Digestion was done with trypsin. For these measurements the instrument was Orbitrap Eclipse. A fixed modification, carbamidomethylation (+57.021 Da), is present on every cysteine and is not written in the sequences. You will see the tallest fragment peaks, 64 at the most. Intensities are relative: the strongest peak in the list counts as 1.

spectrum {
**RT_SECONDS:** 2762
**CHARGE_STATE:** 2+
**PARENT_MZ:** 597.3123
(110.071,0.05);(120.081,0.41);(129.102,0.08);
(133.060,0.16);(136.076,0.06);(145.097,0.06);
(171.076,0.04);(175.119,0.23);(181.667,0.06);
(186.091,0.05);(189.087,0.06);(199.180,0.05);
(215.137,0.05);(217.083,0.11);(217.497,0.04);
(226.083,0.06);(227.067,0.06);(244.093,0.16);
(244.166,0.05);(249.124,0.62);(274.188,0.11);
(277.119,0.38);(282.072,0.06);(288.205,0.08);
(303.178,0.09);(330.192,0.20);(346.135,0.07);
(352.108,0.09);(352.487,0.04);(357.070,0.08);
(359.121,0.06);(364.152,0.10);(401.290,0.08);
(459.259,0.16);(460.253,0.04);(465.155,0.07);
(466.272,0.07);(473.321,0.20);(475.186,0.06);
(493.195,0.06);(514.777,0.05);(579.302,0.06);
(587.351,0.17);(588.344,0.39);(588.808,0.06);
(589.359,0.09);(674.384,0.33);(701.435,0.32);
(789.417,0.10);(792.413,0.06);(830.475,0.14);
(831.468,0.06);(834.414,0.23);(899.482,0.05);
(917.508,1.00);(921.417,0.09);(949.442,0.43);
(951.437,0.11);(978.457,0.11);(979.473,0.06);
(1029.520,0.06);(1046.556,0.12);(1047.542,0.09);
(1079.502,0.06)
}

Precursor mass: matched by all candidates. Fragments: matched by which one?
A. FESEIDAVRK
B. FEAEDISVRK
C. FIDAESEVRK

FESEIDAVRK, listed as A. Ion types: b and y; matched: 10 for A, 4 for B and 1 for C.

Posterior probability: 99%
Peaks accounted for:
120.081  F immonium
129.102  y1-H2O
189.087  internal-ES-CO
217.083  internal-ES
249.124  a2
277.119  b2
364.152  b3
459.259  y8++
473.321  y4
475.186  b4-H2O
493.195  b4
514.777  y9-H2O++
588.344  y5
588.808  precursor-NH3++
701.435  y6
830.475  y7
917.508  y8
1046.556  y9
Likely co-fragmented peptide: DQDCSGELLR [z=2] - y1 175.119, b2 244.093, y2 288.205, b3 359.121, y3 401.290, y5 587.351, y6 674.384, y7 834.414, y8 949.442